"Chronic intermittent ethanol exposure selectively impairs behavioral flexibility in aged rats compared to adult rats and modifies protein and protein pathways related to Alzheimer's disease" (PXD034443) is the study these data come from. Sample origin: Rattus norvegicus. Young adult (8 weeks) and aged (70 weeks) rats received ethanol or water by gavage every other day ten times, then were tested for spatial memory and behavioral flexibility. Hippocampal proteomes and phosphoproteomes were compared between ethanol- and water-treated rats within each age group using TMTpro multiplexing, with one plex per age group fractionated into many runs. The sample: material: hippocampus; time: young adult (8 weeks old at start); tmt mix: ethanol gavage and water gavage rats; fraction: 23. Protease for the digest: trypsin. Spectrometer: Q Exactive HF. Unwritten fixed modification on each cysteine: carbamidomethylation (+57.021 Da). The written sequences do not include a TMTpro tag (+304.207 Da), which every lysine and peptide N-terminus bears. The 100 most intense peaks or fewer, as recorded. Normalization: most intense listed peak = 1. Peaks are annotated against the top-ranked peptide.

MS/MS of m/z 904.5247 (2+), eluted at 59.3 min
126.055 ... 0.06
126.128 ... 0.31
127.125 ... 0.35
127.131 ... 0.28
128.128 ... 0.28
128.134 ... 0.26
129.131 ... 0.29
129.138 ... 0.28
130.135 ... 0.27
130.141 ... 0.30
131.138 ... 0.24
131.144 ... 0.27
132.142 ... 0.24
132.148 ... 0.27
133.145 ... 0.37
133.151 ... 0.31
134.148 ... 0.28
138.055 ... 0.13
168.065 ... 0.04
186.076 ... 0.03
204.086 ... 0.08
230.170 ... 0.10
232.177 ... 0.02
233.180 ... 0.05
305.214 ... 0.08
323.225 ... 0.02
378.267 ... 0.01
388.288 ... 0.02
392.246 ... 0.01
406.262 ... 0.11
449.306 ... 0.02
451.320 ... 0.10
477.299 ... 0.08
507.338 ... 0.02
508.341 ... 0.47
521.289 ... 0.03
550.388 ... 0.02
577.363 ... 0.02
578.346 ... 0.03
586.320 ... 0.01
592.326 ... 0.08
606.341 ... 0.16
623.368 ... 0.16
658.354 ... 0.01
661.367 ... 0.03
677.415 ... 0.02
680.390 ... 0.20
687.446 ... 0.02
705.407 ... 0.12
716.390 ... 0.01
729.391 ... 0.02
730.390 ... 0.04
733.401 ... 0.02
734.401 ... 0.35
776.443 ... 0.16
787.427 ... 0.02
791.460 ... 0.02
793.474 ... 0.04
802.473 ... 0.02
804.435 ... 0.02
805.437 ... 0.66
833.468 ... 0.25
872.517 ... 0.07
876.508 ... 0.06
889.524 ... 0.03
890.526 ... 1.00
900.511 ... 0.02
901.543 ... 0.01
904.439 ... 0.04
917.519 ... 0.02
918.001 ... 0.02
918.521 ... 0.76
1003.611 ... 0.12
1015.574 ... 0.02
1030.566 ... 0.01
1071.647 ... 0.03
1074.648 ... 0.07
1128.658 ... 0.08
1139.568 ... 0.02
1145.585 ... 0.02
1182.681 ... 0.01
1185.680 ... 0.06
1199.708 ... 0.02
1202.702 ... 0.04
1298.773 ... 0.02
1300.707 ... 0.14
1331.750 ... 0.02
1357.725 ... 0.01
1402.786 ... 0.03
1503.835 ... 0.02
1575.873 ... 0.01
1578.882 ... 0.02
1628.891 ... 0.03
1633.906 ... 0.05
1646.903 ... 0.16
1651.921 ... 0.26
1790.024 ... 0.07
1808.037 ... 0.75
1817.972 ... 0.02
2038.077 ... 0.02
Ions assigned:
451.320: y1
508.341: y2
623.368: y3
680.390: y4
793.474: y5
890.526: y6
1003.611: y7
1074.648: y8
1202.702: y9
1331.750: y10
1402.786: y11
406.262: b1
477.299: b2
606.341: b3
734.401: b4
805.437: b5
918.521: b6
1015.574: b7
1128.658: b8
1185.680: b9
1300.707: b10
1357.725: b11
776.443: y5-NH3
716.390: b4-H2O
787.427: b5-H2O
900.511: b6-H2O
378.267: a1
449.306: a2
578.346: a3
1808.037: precursor
305.214: cleaved tag
126.128: tag reporter
127.125: tag reporter
127.131: tag reporter
128.128: tag reporter
128.134: tag reporter
129.131: tag reporter
129.138: tag reporter
130.135: tag reporter
130.141: tag reporter
131.138: tag reporter
131.144: tag reporter
132.142: tag reporter
132.148: tag reporter
133.145: tag reporter
133.151: tag reporter
134.148: tag reporter
Best match: TAEQALPLGN[Deamidated]GK
Certainty: 0.99
Also possible: nothing close
Modified residues: deamidation on N10; Share of listed intensity explained: 82%; Bonds covered: 11 of 11; Organism: Rattus norvegicus; Stretches of unproven order: none